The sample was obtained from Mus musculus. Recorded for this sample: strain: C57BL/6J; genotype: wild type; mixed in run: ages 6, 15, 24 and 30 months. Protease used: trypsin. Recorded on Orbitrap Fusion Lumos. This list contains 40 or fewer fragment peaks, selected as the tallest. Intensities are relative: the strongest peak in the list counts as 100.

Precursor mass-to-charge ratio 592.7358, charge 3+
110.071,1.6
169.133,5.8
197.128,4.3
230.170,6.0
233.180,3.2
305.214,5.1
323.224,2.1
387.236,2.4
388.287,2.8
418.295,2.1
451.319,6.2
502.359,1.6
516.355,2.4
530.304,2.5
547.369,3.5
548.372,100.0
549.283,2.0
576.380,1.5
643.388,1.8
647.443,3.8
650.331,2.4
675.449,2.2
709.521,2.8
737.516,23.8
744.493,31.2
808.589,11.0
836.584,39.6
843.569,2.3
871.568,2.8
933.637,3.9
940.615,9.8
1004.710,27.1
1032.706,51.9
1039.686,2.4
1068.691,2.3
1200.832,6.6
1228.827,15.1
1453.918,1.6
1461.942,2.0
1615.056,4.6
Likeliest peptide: (+304.21)-K(+304.21)VPVPVPK(+304.21)
Est. probability: 0.99
Next best: -
Modifications: a TMTpro tag on the N-terminus, a TMTpro tag on K1 and a TMTpro tag on K8; Explained intensity: 87%; Cleavages seen: 7 of 7; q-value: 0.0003; Species: Mus musculus; Observed mass: 1775.186 Da; Order not fixed by the main ion series: none
What each peak is: {"169.133": "int. VP-CO", "197.128": "int. VP", "305.214": "cleaved tag", "451.319": "y(1)", "548.372": "y(2)", "647.443": "y(3)", "709.521": "a(1)", "737.516": "b(1)", "744.493": "y(4)", "808.589": "a(2)", "836.584": "b(2)", "843.569": "y(5)", "933.637": "b(3)", "940.615": "y(6)", "1004.710": "a(4)", "1032.706": "b(4)", "1039.686": "y(7)", "1200.832": "a(6)", "1228.827": "b(6)"}